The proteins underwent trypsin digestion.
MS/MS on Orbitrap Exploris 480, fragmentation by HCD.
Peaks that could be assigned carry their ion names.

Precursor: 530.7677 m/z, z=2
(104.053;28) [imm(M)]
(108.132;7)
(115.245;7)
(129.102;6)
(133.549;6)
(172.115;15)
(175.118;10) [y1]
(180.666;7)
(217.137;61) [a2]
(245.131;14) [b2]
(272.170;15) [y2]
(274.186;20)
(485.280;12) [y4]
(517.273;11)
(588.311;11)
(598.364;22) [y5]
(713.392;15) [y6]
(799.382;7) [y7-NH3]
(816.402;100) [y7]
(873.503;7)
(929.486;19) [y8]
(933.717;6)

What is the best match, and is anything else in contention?
MLCDINVPR
Probability correct: 99%
Could also be: none close

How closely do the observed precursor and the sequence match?
Theoretical m/z = 530.7675, thus error = +0.3 ppm.